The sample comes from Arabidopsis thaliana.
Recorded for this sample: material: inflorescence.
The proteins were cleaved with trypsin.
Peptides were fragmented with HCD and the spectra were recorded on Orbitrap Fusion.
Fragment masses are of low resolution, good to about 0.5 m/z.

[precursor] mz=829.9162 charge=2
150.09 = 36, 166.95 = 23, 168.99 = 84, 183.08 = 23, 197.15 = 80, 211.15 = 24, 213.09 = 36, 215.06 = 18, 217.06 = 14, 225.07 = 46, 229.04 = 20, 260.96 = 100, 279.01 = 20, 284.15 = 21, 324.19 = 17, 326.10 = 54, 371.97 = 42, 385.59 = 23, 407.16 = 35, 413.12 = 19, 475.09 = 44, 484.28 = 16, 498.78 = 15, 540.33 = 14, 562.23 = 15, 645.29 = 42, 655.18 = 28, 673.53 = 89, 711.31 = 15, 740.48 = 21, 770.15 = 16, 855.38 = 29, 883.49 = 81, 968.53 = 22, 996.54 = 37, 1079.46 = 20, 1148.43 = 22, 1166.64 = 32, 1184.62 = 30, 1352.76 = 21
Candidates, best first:
- SHFGPFPLLTSPVEM: confident
Modifications: none; Elemental formula: C78H115N17O21S; Error: +0.3 ppm; Share of listed intensity explained: 41%; Bonds covered: 7 of 14; Precursor neutral mass: 1657.818 Da; Specificity: one end was not made by the enzyme; Order not shown by the fragments: S1-H2, F3-L8, P12-V13
Matched peaks:
883.49 b8
197.15 a2
225.07 b2
475.09 y4
645.29 a6 or y6-H2O
996.54 b9
150.09 y1
1166.64 b11-H2O
1184.62 b11
655.18 b6-H2O
968.53 y9-H2O or a9
1352.76 a13
279.01 y2
498.78 b9 2+
562.23 y5